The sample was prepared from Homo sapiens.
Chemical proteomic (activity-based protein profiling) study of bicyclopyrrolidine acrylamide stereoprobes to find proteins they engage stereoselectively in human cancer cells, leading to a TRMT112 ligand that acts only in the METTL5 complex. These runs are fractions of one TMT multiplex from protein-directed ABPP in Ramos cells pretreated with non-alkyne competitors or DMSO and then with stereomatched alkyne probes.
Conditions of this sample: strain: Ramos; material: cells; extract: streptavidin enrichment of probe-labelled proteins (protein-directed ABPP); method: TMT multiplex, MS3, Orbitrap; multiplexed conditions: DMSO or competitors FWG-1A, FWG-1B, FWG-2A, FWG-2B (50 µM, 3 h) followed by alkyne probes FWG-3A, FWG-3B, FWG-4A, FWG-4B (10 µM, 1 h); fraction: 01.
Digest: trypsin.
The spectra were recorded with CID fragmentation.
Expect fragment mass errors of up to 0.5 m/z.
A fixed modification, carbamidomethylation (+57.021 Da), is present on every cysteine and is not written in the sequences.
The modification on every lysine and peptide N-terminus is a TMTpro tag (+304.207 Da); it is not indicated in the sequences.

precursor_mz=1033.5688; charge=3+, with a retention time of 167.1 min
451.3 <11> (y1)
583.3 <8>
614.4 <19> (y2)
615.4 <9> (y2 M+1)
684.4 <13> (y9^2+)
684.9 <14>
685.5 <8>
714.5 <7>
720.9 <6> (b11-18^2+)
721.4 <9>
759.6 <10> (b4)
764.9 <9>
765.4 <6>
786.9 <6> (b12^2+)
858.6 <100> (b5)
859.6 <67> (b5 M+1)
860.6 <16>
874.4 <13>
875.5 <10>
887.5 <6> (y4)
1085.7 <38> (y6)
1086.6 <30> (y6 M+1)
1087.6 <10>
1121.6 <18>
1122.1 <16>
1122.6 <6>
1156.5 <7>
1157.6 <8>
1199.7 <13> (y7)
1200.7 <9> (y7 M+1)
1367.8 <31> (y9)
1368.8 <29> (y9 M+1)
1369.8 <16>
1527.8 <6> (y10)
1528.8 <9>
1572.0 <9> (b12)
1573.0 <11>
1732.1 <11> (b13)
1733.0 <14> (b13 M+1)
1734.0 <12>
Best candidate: ILDIVPPTFSALCPANPTCIYK
ID confidence: fairly high
Modified residues: only the fixed ones
Calculated monoisotopic mass: 3097.6841 Da
Protein match: Nuclear cap-binding protein subunit 1 (NCBP1, Q09161)
Protein's organism: Homo sapiens
Neutral mass: 3097.685 Da